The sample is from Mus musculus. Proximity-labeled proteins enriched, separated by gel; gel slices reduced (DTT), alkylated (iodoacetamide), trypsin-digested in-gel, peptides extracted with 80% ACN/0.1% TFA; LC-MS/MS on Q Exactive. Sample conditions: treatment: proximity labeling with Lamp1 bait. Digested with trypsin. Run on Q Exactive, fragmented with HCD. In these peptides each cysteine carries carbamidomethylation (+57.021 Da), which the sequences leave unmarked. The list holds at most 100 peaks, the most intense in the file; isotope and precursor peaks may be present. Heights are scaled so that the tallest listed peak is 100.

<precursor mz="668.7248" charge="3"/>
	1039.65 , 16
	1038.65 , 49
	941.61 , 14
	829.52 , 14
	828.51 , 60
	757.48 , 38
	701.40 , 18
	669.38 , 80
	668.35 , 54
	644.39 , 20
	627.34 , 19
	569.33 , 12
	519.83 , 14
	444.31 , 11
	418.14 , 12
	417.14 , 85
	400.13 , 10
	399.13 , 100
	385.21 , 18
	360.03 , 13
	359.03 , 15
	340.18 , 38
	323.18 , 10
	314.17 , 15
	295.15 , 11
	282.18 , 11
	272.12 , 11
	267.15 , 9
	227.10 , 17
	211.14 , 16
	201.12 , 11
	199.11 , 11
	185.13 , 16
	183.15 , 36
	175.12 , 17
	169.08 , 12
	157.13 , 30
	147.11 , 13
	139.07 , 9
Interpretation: LAEALEPELPLALAEAILK
Confidence: firm
Elemental formula: C93H158N20O28; Error: -1.4 ppm; Cleavages seen: 11 of 18; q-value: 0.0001; Taxon: Mus musculus; Order taken from the database: L1-A2, L5-E6, P7-L9, A14-E15, A16-L18
Matched peaks:
147.11,y1
444.31,y4
644.39,y6
757.48,y7
828.51,y8
941.61,y9
1038.65,y10
519.83,y10^2+
185.13,b2
314.17,b3
385.21,b4
627.34,b6
157.13,a2
272.12,internal AEA
282.18,internal PLA
340.18,internal LEP
1039.65,y10 M+1